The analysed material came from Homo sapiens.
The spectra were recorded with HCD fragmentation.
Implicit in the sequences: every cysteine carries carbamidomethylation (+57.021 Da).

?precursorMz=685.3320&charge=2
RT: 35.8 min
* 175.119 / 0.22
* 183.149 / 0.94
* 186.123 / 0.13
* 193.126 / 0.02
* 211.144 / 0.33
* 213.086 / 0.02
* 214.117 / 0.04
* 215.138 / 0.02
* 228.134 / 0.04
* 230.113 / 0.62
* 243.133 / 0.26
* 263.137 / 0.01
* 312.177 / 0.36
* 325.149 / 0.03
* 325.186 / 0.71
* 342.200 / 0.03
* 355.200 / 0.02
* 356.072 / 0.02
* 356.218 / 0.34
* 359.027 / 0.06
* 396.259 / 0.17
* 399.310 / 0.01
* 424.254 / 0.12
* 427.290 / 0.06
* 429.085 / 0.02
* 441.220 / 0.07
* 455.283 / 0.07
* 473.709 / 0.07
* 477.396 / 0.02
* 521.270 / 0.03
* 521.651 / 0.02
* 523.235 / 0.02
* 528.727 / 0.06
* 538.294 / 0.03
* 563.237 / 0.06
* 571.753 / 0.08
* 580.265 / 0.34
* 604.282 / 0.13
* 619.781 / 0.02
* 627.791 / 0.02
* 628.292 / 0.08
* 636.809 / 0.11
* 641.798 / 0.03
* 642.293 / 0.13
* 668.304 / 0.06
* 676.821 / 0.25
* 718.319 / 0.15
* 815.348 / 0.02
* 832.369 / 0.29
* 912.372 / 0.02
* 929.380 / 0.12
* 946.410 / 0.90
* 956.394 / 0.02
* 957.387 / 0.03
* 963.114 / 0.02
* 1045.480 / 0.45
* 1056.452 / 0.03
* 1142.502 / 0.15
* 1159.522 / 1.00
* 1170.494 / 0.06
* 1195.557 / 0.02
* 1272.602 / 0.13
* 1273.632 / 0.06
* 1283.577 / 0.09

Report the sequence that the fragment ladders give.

Taking the precursor at m/z 685.3320 with its charge of 2+, we get a neutral mass of 1368.649 Da.

Reading the y ions from the C-terminus, with water plus a proton (19.018) as the start:
y1 175.119: +156.101 = R
y2 312.177: +137.058 = H
y3 441.220: +129.043 = E
y4 604.282: +163.062 = Y
y5 718.319: +114.037 = N
y6 832.369: +114.050 = N
y7 946.410: +114.041 = N
y8 1045.480: +99.070 = V
y9 1159.522: +114.042 = N
y10 1272.602: +113.080 = L/I
Spacing between the final y ion and MH+: 97.05 = P

From the N-terminus, the b series, with one proton (1.007) as its origin:
b2 211.144: +210.137 = tentatively L/I + P, order unknown
b3 325.186: +114.042 = N
b4 424.254: +99.068 = V
b5 538.294: +114.040 = N
b? 1195.557: +657.263 = an unread stretch
Gap between the last b ion and the whole peptide (MH+, less water): 156.09 = R

For the matched peptide, PINVNNNYEHR, the calculated mass is 1368.653 Da. These steps cannot tell L from I.

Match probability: 0.99
Explained peaks: y1 (175.119) | y2 (312.177) | y3 (441.220) | y4 (604.282) | y5 (718.319) | y6 (832.369) | y7 (946.410) | y7++ (473.709) | y8 (1045.480) | y9 (1159.522) | y9++ (580.265) | y10 (1272.602) | y10++ (636.809) | b2 (211.144) | b3 (325.186) | b4 (424.254) | b5 (538.294) | b10 (1195.557) | y6-NH3 (815.348) | y7-NH3 (929.380) | y9-NH3 (1142.502) | y9-NH3++ (571.753) | y10-NH3++ (628.292) | b5-NH3 (521.270) | a2 (183.149) | a4 (396.259) | precursor-NH3++ (676.821) | internal NV-CO (186.123) | internal NV (214.117) | internal IN (228.134)